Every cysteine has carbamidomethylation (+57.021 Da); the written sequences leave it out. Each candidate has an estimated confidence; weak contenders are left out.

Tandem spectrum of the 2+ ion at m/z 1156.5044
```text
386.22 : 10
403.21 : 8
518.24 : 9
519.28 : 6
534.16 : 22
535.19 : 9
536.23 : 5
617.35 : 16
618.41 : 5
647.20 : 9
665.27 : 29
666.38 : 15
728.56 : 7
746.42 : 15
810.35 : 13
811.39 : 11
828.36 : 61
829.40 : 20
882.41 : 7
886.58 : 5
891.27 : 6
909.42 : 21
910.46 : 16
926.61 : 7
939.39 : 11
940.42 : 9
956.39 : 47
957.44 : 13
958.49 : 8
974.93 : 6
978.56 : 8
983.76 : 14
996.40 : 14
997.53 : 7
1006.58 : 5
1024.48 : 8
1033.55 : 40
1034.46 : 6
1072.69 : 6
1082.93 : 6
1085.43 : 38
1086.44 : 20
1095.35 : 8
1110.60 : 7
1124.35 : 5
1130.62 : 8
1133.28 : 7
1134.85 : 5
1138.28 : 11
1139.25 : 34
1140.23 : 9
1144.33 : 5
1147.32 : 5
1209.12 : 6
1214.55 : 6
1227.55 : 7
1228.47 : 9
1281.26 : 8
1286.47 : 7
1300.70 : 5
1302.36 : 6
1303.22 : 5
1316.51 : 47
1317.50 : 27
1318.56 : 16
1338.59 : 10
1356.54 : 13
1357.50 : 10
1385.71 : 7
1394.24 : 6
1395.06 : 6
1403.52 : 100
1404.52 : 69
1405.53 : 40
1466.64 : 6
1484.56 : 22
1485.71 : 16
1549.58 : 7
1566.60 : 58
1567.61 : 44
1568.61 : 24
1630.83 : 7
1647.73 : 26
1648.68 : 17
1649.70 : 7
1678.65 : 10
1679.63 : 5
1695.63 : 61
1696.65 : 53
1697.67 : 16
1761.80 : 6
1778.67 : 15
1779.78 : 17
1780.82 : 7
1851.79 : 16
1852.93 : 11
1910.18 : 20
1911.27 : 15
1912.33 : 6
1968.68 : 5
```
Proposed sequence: FVVDGVEYSCAEQYMMQQK 99%
Modifications: only the fixed ones | Molecular formula: C100H150N24O33S3 | Monoisotopic mass: 2310.9959 Da | Error: -0.7 ppm | Matched intensity: 74% | Cleavages seen: 14 of 18 | Order not fixed by the main ion series: V3-D4, C10-A11, Q17-K19
Fragment matches: [(1403.52, "y11"), (1404.52, "y11 M+1"), (1695.63, "y13"), (828.36, "y6"), (1566.60, "y12"), (1696.65, "y13 M+1"), (1316.51, "y10"), (956.39, "y7"), (1567.61, "y12 M+1"), (1033.55, "y17++"), (1085.43, "y8"), (665.27, "y5"), (1317.50, "y10 M+1"), (1647.73, "b14"), (534.16, "y4"), (1484.56, "b13"), (909.42, "b8"), (829.40, "y6 M+1"), (1086.44, "y8 M+1"), (1648.68, "b14 M+1"), (1779.78, "b15 M+1"), (617.35, "b6"), (1485.71, "b13 M+1"), (910.46, "b8 M+1"), (1851.79, "y15"), (746.42, "b7"), (1778.67, "b15"), (666.38, "y5 M+1"), (996.40, "b9"), (1356.54, "b12"), (810.35, "y6-H2O"), (957.44, "y7 M+1"), (1852.93, "y15 M+1"), (939.39, "y7-NH3"), (1357.50, "b12 M+1"), (1338.59, "b12-H2O"), (386.22, "y3-NH3"), (1678.65, "y13-NH3"), (518.24, "b5"), (647.20, "y5-H2O"), (535.19, "y4 M+1"), (940.42, "y7-NH3 M+1"), (1024.48, "y17-H2O++"), (403.21, "y3"), (978.56, "b9-H2O"), (1227.55, "b11"), (1549.58, "y12-NH3"), (997.53, "b9 M+1"), (974.93, "y16-H2O++"), (1082.93, "y18++"), (891.27, "b8-H2O"), (1466.64, "b13-H2O"), (1761.80, "b15-NH3"), (1679.63, "y13-NH3 M+1"), (618.41, "b6 M+1")]

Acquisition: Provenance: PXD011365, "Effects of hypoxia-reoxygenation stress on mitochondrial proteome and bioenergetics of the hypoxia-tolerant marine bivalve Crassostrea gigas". The sample was obtained from Magallana gigas. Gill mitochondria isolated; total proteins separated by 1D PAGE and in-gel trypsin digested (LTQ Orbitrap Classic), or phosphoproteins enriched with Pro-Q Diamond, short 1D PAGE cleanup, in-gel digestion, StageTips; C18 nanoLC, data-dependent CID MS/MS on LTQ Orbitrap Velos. Sample details: material: gill mitochondria; extract: phosphoprotein-enriched mitochondrial proteins. The sample was digested using trypsin. Fragment m/z values are accurate only to about 0.5.